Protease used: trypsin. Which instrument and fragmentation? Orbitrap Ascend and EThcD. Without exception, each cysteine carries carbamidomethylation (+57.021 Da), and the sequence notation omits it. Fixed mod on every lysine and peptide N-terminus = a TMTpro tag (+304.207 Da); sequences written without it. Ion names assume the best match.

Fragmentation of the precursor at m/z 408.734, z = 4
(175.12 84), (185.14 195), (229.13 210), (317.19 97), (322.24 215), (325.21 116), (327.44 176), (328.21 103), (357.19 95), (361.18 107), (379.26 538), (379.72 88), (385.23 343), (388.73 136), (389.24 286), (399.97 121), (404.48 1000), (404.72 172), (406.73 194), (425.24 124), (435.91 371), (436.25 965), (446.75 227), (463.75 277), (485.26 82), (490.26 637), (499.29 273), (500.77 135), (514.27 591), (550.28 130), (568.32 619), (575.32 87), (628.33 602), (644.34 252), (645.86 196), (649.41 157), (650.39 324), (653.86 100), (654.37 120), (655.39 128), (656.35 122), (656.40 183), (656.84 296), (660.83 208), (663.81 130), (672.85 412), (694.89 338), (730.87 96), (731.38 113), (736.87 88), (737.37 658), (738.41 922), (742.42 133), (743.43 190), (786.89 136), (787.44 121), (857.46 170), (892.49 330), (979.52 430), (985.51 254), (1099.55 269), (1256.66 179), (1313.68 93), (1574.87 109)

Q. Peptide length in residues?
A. The peptide is 11 residues long.

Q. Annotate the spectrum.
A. 404.48 prec-NH3++++, 379.26 c1, 389.24 c4++, 499.29 z4, 743.43 z6+H, 656.40 z5+H, 857.46 b5-NH3, 649.41 c3, 500.77 y8++, 742.42 z6, 655.39 z5, 425.24 b8+++, 325.21 c3++, 379.72 y6++, 175.12 y1

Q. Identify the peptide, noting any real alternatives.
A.
1. GRNQNSRRPSR (firm, 99%)

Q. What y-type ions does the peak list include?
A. y1, y6 and y8.

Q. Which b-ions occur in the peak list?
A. b8.

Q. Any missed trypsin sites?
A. 2 missed, following R2 and R7.